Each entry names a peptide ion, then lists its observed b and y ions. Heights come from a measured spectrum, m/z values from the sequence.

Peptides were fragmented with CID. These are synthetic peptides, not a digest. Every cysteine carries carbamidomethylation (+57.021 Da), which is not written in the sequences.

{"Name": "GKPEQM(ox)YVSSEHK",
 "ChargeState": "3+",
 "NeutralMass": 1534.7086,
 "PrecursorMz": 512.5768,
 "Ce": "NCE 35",
 "mz": [147.113, 186.124, 207.111, 250.627, 270.642, 283.176, 284.172, 294.143, 343.677, 344.160, 412.219, 413.214, 425.692, 475.226, 498.726, 500.246, 540.278, 562.756, 587.278, 627.277, 675.803, 686.347, 687.313, 695.309, 849.410, 850.376, 949.445, 996.445, 1036.477, 1123.509, 1124.504, 1252.551, 1253.547],
 "intensity": [1, 15, 1, 1, 1, 1, 2, 3, 2, 2, 11, 1, 5, 4, 3, 7, 1, 3, 42, 2, 100, 9, 5, 5, 3, 6, 2, 1, 1, 1, 1, 1, 1],
 "assignment": ["y1", "b2", "y3++", "y4++", "b5++", "b3", "y2", "y5++", "y6++", "b6++", "b4", "y3", "b7++", "b8++", "y8++", "y4", "b5", "y9++", "y5", "y10++", "y11++", "y6", "b6", "b12++", "y7", "b7", "b8", "y8", "b9", "b10", "y9", "b11", "y10"]}

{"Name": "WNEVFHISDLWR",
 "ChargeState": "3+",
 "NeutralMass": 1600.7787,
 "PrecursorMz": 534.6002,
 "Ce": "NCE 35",
 "mz": [175.119, 181.103, 237.645, 295.158, 301.130, 338.674, 361.198, 395.216, 407.188, 430.172, 463.730, 463.746, 474.282, 507.246, 529.241, 537.280, 564.759, 586.814, 589.309, 621.301, 651.336, 676.309, 676.341, 708.357, 714.341, 789.425, 813.368, 926.452, 926.484, 1013.484, 1073.553, 1172.621, 1241.595],
 "intensity": [3, 1, 1, 1, 9, 1, 11, 7, 10, 8, 38, 38, 19, 14, 40, 29, 3, 82, 16, 2, 96, 49, 49, 100, 3, 34, 3, 2, 2, 1, 1, 1, 1],
 "assignment": ["y1", "y2++", "y3++", "y4++", "b2", "y5++", "y2", "y6++", "b6++", "b3", "b7++", "y7++", "y3", "b8++", "b4", "y8++", "b9++", "y9++", "y4", "b10++", "y10++", "b5", "y5", "y11++", "b11++", "y6", "b6", "b7", "y7", "b8", "y8", "y9", "b10"]}

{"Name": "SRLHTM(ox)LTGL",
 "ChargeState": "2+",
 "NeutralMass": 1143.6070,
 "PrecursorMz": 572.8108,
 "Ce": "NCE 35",
 "mz": [189.123, 244.140, 290.171, 298.169, 357.224, 371.687, 394.702, 403.255, 428.229, 451.244, 478.753, 494.283, 507.263, 529.295, 550.291, 595.331, 651.338, 742.366, 788.397, 855.451, 901.481, 956.498, 1013.520],
 "intensity": [2, 6, 10, 2, 6, 41, 1, 8, 45, 1, 100, 35, 65, 2, 24, 9, 13, 20, 4, 26, 5, 4, 2],
 "assignment": ["y2", "b2", "y3", "b5++", "b3", "b6++", "y7++", "y4", "b7++", "y8++", "b8++", "b4", "b9++", "y9++", "y5", "b5", "y6", "b6", "y7", "b7", "y8", "b8", "b9"]}

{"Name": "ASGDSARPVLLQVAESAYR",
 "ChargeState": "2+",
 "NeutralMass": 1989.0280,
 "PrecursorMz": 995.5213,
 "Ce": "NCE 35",
 "mz": [331.125, 338.182, 409.219, 418.157, 421.212, 489.194, 496.251, 534.296, 575.317, 598.325, 625.294, 645.295, 647.859, 673.377, 683.378, 696.331, 742.348, 747.899, 751.428, 786.946, 791.415, 795.400, 826.934, 830.462, 841.416, 887.976, 908.465, 916.487, 923.458, 954.500, 960.003, 1036.542, 1067.584, 1149.626, 1195.643, 1248.695, 1294.711, 1345.747, 1365.749, 1494.791, 1572.886, 1581.823, 1652.860, 1815.924],
 "intensity": [1, 1, 1, 1, 1, 1, 11, 1, 1, 2, 1, 7, 1, 1, 1, 3, 2, 1, 3, 3, 1, 3, 1, 100, 2, 1, 1, 3, 5, 6, 2, 5, 3, 5, 4, 1, 4, 40, 3, 13, 1, 2, 2, 4],
 "assignment": ["b4", "y2", "y3", "b5", "b9++", "b6", "y4", "b11++", "y10++", "b12++", "y5", "b7", "b13++", "y12++", "b14++", "y6", "b8", "b15++", "y13++", "y14++", "b16++", "y7", "b17++", "y15++", "b9", "y16++", "b18++", "y17++", "y8", "b10", "y18++", "y9", "b11", "y10", "b12", "y11", "b13", "y12", "b14", "b15", "y14", "b16", "b17", "b18"]}

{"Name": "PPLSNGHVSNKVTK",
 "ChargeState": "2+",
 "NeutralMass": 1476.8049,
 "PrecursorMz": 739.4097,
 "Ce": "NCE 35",
 "mz": [248.160, 308.197, 347.229, 352.180, 388.237, 395.229, 401.714, 445.230, 475.324, 485.277, 502.251, 509.272, 542.299, 566.293, 566.299, 589.367, 615.833, 642.357, 666.357, 676.399, 690.883, 703.352, 775.467, 802.421, 889.453, 912.526, 969.548, 1003.496, 1083.591, 1131.591, 1170.623, 1230.659, 1283.707, 1331.707, 1380.759],
 "intensity": [8, 5, 12, 1, 1, 5, 1, 4, 6, 1, 10, 8, 2, 36, 36, 7, 100, 15, 87, 26, 62, 20, 11, 25, 6, 6, 11, 11, 7, 20, 14, 23, 3, 5, 2],
 "assignment": ["y2", "b3", "y3", "b7++", "y7++", "b4", "b8++", "b9++", "y4", "y9++", "b10++", "b5", "y10++", "b6", "b11++", "y5", "b12++", "y12++", "b13++", "y6", "y13++", "b7", "y7", "b8", "b9", "y8", "y9", "b10", "y10", "b11", "y11", "b12", "y12", "b13", "y13"]}

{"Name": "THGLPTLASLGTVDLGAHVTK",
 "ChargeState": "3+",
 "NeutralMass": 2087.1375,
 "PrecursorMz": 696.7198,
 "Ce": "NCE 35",
 "mz": [239.114, 242.648, 248.160, 278.166, 296.135, 304.164, 306.677, 347.229, 360.706, 363.219, 396.224, 409.219, 420.732, 439.740, 470.267, 484.288, 496.282, 549.301, 555.325, 575.317, 605.843, 607.320, 612.346, 624.851, 649.359, 682.364, 684.878, 720.404, 725.430, 741.420, 791.441, 791.944, 802.936, 840.457, 840.470, 878.473, 897.012, 920.999, 939.526, 971.523, 991.557, 1040.573, 1048.579, 1097.595, 1149.626, 1210.679, 1248.695, 1297.711, 1363.722, 1368.748, 1476.806, 1582.880, 1604.864],
 "intensity": [10, 1, 5, 1, 5, 2, 1, 3, 3, 5, 5, 9, 5, 7, 6, 10, 5, 14, 13, 7, 10, 10, 23, 6, 19, 24, 38, 11, 27, 7, 15, 15, 8, 100, 100, 16, 20, 14, 12, 21, 10, 7, 6, 19, 5, 3, 1, 2, 2, 1, 1, 1, 1],
 "assignment": ["b2", "y4++", "y2", "y5++", "b3", "b6++", "y6++", "y3", "b7++", "y7++", "b8++", "b4", "y8++", "b9++", "y9++", "y4", "b10++", "y11++", "y5", "b12++", "y12++", "b6", "y6", "b13++", "y13++", "b14++", "y14++", "b7", "y7", "y15++", "b8", "y16++", "b17++", "y8", "y17++", "b9", "y18++", "b19++", "y9", "b20++", "b10", "y10", "b11", "y11", "b12", "y12", "b13", "y13", "b14", "y14", "b15", "y16", "b17"]}

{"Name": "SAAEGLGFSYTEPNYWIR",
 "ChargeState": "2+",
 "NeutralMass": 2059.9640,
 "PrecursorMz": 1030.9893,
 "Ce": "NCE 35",
 "mz": [288.203, 359.156, 416.178, 474.282, 529.262, 586.283, 621.301, 637.346, 733.352, 738.351, 751.389, 766.862, 820.384, 823.404, 848.441, 851.915, 916.436, 951.955, 977.484, 983.447, 987.473, 1078.532, 1084.495, 1213.537, 1241.595, 1310.590, 1328.627, 1424.633, 1475.695, 1532.717, 1587.696, 1645.801, 1702.822, 1773.776, 1831.865, 1886.859],
 "intensity": [1, 1, 1, 8, 4, 2, 1, 3, 9, 1, 2, 1, 6, 1, 100, 6, 8, 11, 29, 8, 3, 34, 9, 30, 28, 3, 47, 2, 14, 32, 8, 2, 3, 3, 1, 4],
 "assignment": ["y2", "b4", "b5", "y3", "b6", "b7", "y9++", "y4", "b8", "y11++", "y5", "y12++", "b9", "y13++", "y6", "y14++", "y15++", "y16++", "y7", "b10", "y17++", "y8", "b11", "b12", "y9", "b13", "y10", "b14", "y11", "y12", "b15", "y13", "y14", "b16", "y15", "b17"]}

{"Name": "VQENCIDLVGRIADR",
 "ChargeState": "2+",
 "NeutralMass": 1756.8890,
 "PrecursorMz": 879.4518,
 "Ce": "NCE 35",
 "mz": [290.146, 357.177, 361.183, 450.275, 471.220, 474.267, 564.330, 630.368, 631.250, 644.346, 687.390, 699.364, 701.367, 744.334, 765.888, 786.458, 792.396, 829.918, 859.361, 899.542, 972.445, 1014.569, 1071.514, 1127.653, 1128.535, 1284.636, 1397.721, 1401.727, 1468.758, 1530.769, 1583.785],
 "intensity": [2, 5, 3, 19, 6, 9, 5, 2, 6, 7, 4, 5, 76, 11, 19, 11, 2, 8, 38, 55, 3, 2, 4, 2, 4, 7, 4, 1, 6, 1, 100],
 "assignment": ["y2", "b3", "y3", "y8++", "b4", "y4", "y10++", "y5", "b5", "y11++", "y6", "b12++", "y12++", "b6", "y13++", "y7", "b14++", "y14++", "b7", "y8", "b8", "y9", "b9", "y10", "b10", "b11", "b12", "y12", "b13", "y13", "b14"]}

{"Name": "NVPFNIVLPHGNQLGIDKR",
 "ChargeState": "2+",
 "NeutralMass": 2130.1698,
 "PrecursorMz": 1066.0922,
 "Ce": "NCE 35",
 "mz": [303.214, 311.171, 418.241, 458.240, 531.325, 566.319, 569.310, 572.283, 588.346, 674.378, 685.367, 701.430, 723.912, 772.423, 780.454, 784.435, 829.489, 837.476, 857.475, 897.519, 943.532, 959.536, 994.572, 1000.553, 1009.071, 1131.631, 1137.612, 1188.652, 1234.665, 1302.695, 1347.749, 1430.754, 1446.818, 1543.838, 1559.902, 1600.859, 1673.945, 1713.943, 1821.013, 1828.970, 1918.066, 1957.065],
 "intensity": [4, 1, 1, 1, 1, 1, 1, 3, 3, 1, 9, 3, 1, 1, 1, 7, 2, 3, 1, 14, 2, 100, 1, 10, 3, 4, 3, 1, 85, 1, 25, 2, 16, 2, 2, 1, 1, 2, 1, 15, 2, 4],
 "assignment": ["y2", "b3", "y3", "b4", "y4", "b10++", "y10++", "b5", "y5", "y12++", "b6", "y6", "y13++", "b14++", "y14++", "b7", "y7", "y15++", "b16++", "b8", "y8", "y17++", "b9", "y9", "y18++", "b10", "y10", "b11", "y11", "b12", "y12", "b13", "y13", "b14", "y14", "b15", "y15", "b16", "y16", "b17", "y17", "b18"]}

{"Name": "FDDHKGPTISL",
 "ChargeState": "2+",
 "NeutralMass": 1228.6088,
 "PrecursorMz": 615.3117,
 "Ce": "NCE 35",
 "mz": [219.134, 263.103, 322.145, 332.218, 358.221, 378.130, 399.182, 426.751, 433.266, 449.706, 484.264, 506.248, 515.188, 530.318, 541.777, 549.764, 587.340, 643.283, 700.305, 715.435, 797.358, 852.494, 898.405, 967.521, 1011.489, 1082.548, 1098.521],
 "intensity": [14, 5, 1, 3, 1, 7, 2, 21, 1, 7, 100, 94, 15, 7, 19, 37, 15, 22, 8, 26, 3, 18, 12, 12, 29, 1, 1],
 "assignment": ["y2", "b2", "b5++", "y3", "y7++", "b3", "b7++", "y8++", "y4", "b8++", "y9++", "b9++", "b4", "y5", "y10++", "b10++", "y6", "b5", "b6", "y7", "b7", "y8", "b8", "y9", "b9", "y10", "b10"]}

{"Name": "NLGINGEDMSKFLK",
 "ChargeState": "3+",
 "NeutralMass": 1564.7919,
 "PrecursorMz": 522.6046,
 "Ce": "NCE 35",
 "mz": [147.113, 204.136, 228.134, 260.197, 268.184, 285.156, 311.700, 377.220, 398.240, 407.265, 434.733, 499.255, 527.766, 535.360, 569.304, 580.274, 584.787, 622.392, 641.329, 653.808, 669.840, 698.347, 710.350, 726.382, 753.433, 813.374, 868.460, 944.414, 997.502, 1054.524],
 "intensity": [1, 1, 6, 1, 1, 2, 1, 1, 1, 1, 1, 1, 1, 1, 1, 1, 5, 1, 6, 1, 100, 1, 1, 3, 1, 1, 1, 1, 1, 1],
 "assignment": ["y1", "y3++", "b2", "y2", "y4++", "b3", "y5++", "y6++", "b4", "y3", "y7++", "y8++", "y9++", "y4", "b6", "b11++", "y10++", "y5", "y11++", "b12++", "y12++", "b7", "b13++", "y13++", "y6", "b8", "y7", "b9", "y8", "y9"]}

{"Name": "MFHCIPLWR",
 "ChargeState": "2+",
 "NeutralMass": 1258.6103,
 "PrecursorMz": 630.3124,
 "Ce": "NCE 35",
 "mz": [279.116, 286.171, 288.607, 345.149, 361.198, 416.175, 422.729, 450.217, 474.282, 491.258, 543.257, 564.792, 571.335, 576.206, 684.419, 689.290, 786.343, 844.450, 899.427, 981.509, 1085.506, 1128.577],
 "intensity": [1, 1, 1, 1, 2, 13, 1, 1, 2, 100, 1, 10, 41, 8, 17, 17, 1, 36, 1, 6, 3, 1],
 "assignment": ["b2", "y4++", "b4++", "b5++", "y2", "b3", "y6++", "b7++", "y3", "y7++", "b8++", "y8++", "y4", "b4", "y5", "b5", "b6", "y6", "b7", "y7", "b8", "y8"]}